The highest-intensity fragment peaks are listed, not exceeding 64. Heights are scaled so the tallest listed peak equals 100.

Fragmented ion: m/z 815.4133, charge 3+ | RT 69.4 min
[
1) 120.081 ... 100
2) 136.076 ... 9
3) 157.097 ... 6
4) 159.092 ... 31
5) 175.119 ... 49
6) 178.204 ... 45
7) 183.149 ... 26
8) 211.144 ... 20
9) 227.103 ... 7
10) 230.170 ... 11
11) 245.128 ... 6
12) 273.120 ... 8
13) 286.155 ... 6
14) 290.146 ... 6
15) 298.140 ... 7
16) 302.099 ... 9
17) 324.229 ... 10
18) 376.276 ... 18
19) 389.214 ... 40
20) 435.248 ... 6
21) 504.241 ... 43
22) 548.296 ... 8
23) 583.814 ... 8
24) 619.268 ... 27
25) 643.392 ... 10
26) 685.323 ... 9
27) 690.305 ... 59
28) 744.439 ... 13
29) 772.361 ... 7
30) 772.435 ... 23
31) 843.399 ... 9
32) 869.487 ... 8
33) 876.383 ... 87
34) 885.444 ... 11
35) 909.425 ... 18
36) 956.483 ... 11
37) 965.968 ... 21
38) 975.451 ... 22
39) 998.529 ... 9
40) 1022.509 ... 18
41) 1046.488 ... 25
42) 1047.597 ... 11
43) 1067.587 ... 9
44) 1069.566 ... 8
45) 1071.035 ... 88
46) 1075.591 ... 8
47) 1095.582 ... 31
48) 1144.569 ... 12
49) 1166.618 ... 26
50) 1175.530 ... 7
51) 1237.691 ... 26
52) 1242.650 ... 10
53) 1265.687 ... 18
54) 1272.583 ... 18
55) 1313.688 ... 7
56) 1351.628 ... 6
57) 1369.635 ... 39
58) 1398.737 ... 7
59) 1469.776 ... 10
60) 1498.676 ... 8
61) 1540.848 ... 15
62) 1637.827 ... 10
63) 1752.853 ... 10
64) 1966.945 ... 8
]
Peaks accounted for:
ion	m/z
y1 +R	175.119
y2 +D	290.146
y3 +V	389.214
y4 +D	504.241
y5 +D	619.268
y6 +A	690.305
y7 +W	876.383
y8 +V	975.451
y9 +A	1046.488
y10 +E	1175.530
y11 +P	1272.583
y12 +P	1369.635
y12^2+	685.323
y13 +E	1498.676
y15^2+ +YR	909.425
y16^2+ +L	965.968
y17^2+ +L	1022.509
y18^2+ +P	1071.035
y19^2+ +F	1144.569
b2 +GV	157.097
b9	1075.591
b12 +PPE	1398.737
b13 +A	1469.776
y2-NH3	273.120
y12-H2O	1351.628
b3-H2O	286.155
b7-H2O	772.435
a9	1047.597
int PL-CO	183.149
int PL	211.144
int EP	227.103
int FP	245.128
int PEA	298.140
int ADD	302.099
int PLL	324.229
int PLLYR	643.392
Imm-F	120.081
Imm-Y	136.076
Imm-W	159.092
Sequence: GVFPLLYREPPEAVWADDVDR (prob. 99%)
Chemical formula: C113H166N28O33; Monoisotopic mass: 2443.2172 Da; Matched intensity: 73%; Bond coverage: 18 of 20; Protein match: Pyruvate kinase PKLR (Pklr, P53657); Residues: 511-531; Observed mass: 2443.218 Da

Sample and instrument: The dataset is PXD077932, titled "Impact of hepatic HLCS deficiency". The material is from Mus musculus. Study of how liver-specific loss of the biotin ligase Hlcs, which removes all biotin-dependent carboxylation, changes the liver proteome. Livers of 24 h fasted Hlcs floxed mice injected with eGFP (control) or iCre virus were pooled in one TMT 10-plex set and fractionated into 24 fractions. Conditions of this sample: run type: fraction series; material: liver; genotype: Hlcs floxed; time: 24 h fasted; tmt mix: eGFP-injected control and iCre-injected Hlcs liver knockout; fraction: 15. The digest was prepared with trypsin. Spectra from Orbitrap Fusion Lumos, fragmentation method HCD.